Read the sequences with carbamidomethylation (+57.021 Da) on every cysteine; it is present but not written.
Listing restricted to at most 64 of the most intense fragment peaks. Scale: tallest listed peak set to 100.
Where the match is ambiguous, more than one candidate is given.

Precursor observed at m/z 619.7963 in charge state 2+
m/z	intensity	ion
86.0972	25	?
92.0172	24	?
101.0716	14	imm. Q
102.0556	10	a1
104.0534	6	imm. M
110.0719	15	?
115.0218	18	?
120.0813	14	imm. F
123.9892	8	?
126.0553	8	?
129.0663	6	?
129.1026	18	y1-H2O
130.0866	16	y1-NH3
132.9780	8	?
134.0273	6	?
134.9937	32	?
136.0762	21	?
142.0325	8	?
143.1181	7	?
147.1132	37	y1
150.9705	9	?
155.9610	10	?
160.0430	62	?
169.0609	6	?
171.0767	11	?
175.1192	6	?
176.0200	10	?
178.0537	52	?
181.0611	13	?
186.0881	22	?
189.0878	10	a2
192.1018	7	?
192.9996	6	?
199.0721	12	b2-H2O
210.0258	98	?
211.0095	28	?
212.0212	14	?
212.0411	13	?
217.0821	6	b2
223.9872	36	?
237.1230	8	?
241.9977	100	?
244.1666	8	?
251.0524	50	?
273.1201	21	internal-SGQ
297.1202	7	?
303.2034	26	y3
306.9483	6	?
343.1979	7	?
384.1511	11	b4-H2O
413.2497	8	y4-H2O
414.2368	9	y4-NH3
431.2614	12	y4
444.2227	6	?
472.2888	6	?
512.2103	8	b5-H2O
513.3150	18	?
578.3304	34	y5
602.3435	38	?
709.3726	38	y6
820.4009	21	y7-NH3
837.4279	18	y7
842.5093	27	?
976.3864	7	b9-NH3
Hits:
  ESGQQMFQGVK	near certain
Modifications: none
Precursor error: +1.6 ppm
Bonds covered: 7 of 10
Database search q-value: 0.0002
Protein's organism: Homo sapiens
Neutral mass: 1237.578 Da
Termini: one end was not made by the enzyme
Order not shown by the fragments: E1-S2, G3-Q4, G9-V10

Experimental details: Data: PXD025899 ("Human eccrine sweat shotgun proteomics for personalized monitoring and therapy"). Taxon: Homo sapiens. Experimental condition: material: eccrine sweat; clinical group: healthy. Digestion: trypsin. The peptides were measured on Q Exactive Plus. The peak lists were processed by MaxQuant, which moves fragments of known charge to their 1+ m/z.